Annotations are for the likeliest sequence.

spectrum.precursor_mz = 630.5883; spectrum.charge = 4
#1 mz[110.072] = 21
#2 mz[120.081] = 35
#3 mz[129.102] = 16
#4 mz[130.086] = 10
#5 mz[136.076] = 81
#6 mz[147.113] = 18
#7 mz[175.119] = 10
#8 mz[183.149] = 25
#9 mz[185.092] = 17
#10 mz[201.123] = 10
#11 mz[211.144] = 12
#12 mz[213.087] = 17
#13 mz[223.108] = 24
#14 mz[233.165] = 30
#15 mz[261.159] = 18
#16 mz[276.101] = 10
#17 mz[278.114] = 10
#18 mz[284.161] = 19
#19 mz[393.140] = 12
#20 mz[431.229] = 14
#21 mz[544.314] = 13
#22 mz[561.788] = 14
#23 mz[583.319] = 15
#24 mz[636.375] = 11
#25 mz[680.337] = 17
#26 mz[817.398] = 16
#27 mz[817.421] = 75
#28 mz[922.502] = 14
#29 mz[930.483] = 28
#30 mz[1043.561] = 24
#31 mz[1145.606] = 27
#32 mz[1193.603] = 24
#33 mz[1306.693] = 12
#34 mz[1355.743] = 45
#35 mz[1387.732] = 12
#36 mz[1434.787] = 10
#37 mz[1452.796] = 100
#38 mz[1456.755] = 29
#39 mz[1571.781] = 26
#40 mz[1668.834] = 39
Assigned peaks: imm(H) at 110.07, imm(F) at 120.08, y1-H2O+ at 129.10, y1-NH3+ at 130.09, imm(Y) at 136.08, y1+ at 147.11, internal-PI-CO at 183.15, internal-DP-CO at 185.09, internal-SL at 201.12, internal-PI at 211.14, internal-DP at 213.09, a2+ at 233.17, b2+ at 261.16, internal-YN at 278.11, internal-YND at 393.14, b4-H2O+ at 431.23, b5-H2O+ at 544.31, y5+ at 583.32, internal-PPITNI at 636.38, y10+ at 1145.61, y12+ at 1355.74, y13-H2O+ at 1434.79, y13+ at 1452.80
Candidate peptides:
  IFTSLIYNDPPITNIPHHDALK	probable
Modified residues: none
Molecular formula: C117H179N29O33
Calculated mass: 2518.3220 Da
Explained intensity: 59%
Cleavages seen: 6 of 21
Observed mass: 2518.324 Da
Residues whose order the peaks leave open: I1-F2, T3-D9, P11-I12, T13-H17, H18-L21

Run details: Species listed for the study: Spodoptera frugiperda and Trichoplusia ni. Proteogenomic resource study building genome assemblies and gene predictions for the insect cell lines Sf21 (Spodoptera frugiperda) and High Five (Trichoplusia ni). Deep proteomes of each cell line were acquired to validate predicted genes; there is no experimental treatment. Enzyme: trypsin. Note that fragments of known charge are reported as if singly charged.